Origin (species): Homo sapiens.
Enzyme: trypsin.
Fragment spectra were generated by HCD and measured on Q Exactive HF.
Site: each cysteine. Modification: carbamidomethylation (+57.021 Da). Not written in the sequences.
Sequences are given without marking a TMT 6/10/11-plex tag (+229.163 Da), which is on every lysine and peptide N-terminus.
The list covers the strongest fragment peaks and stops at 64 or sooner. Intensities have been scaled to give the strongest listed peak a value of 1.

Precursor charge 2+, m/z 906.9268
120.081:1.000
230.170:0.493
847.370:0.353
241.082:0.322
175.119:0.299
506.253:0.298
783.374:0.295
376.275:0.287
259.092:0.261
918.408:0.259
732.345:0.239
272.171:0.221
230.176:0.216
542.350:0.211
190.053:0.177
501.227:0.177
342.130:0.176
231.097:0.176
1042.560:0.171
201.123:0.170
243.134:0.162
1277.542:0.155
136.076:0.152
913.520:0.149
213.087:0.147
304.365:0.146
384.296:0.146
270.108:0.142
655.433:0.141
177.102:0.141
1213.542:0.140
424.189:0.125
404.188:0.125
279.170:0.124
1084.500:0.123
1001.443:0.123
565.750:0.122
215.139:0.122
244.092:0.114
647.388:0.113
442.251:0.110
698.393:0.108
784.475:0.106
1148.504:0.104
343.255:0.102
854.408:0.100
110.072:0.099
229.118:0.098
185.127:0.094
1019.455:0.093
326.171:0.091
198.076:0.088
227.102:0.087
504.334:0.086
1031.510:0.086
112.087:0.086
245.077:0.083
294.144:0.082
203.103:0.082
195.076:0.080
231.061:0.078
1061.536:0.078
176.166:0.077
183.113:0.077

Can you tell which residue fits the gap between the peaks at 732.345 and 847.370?
The spacing of 115.025 matches aspartate (D), whose residue mass is 115.027.

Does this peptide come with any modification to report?
Yes, it carries oxidation on M1.

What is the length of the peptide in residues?
Peptide length = 14 residues.

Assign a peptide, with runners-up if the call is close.
M[Oxidation]EPEDATEEISGFL
Conf.: 99%

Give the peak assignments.
* 120.08 = imm(F)
* 230.17 = cleaved tag
* 279.17 = y2
* 342.13 = internal-PED
* 442.25 = b2-CH4SO
* 506.25 = b2
* 732.35 = b4
* 783.37 = b5-CH4SO
* 847.37 = b5
* 854.41 = b6-CH4SO
* 918.41 = b6
* 1001.44 = b7-H2O
* 1019.46 = b7
* 1084.50 = b8-CH4SO
* 1148.50 = b8
* 1213.54 = b9-CH4SO
* 1277.54 = b9

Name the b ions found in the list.
b2, b4, b5, b6, b7, b8 and b9.

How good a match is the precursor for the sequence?
The mass error is +2.9 ppm, as the calculated m/z is 906.9242.

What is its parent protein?
YY1-associated protein 1 (YY1AP1, Q9H869), residues 783 to 796.

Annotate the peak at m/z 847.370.
The signal at m/z 847.370 is annotated b5: the first 5 residues (MEPED), charge 1+.